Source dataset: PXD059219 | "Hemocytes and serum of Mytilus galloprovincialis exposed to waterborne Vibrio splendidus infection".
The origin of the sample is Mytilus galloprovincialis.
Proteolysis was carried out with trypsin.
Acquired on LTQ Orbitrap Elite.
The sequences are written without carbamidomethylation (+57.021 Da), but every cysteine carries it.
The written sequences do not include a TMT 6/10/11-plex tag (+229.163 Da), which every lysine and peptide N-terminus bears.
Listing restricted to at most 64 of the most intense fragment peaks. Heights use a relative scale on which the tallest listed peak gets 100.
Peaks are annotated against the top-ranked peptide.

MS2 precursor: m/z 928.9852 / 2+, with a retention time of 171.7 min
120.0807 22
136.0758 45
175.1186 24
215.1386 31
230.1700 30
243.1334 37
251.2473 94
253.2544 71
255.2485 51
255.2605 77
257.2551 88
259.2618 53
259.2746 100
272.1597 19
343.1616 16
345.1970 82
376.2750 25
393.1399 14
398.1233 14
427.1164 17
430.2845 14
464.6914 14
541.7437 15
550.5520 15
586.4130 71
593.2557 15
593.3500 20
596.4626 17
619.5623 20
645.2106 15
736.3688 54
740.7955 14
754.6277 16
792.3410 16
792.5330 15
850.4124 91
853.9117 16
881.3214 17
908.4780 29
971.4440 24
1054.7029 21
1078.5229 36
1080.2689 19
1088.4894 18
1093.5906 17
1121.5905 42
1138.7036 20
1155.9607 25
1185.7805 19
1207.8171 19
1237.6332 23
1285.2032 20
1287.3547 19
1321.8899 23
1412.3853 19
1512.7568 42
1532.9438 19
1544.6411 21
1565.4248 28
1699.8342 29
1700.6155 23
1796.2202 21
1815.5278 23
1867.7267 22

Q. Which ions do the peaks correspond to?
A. 136.0758 is immonium Y, 175.1186 is y1, 230.1700 is intact tag, 272.1597 is internal LAS, 343.1616 is internal NVE, 345.1970 is b1, 393.1399 is internal YDN, 430.2845 is a2, 593.3500 is a3, 736.3688 is b4, 850.4124 is b5, 908.4780 is y8, 1078.5229 is b7, 1121.5905 is y10

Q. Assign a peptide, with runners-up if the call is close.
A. DIYDNVEYLASLGR (confidence 99%)

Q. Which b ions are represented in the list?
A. b1, b4, b5 and b7.